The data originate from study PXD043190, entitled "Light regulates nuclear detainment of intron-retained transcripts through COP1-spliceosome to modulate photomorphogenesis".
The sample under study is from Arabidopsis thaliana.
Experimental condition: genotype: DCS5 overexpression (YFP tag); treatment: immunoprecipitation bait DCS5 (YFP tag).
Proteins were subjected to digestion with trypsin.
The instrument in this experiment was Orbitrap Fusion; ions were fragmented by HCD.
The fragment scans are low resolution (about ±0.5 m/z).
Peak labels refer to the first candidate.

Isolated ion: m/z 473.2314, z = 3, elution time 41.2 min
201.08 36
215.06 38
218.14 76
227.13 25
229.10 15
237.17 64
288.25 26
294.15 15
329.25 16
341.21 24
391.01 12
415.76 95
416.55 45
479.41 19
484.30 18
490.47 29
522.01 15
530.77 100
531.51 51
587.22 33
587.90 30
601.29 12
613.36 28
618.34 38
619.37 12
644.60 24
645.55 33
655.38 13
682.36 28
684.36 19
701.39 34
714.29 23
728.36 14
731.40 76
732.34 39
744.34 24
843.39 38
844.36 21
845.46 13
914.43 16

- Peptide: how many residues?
  A total of 12 residues.

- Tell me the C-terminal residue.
  K, lysine.

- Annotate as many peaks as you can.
  218.14 → y2
227.13 → b2-H2O
329.25 → y3-H2O
415.76 → y7²⁺
530.77 → y9²⁺
587.22 → y10²⁺
701.39 → b6

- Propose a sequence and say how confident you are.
  EDLDDLRVDEAK
Confidence: high
Could also be: -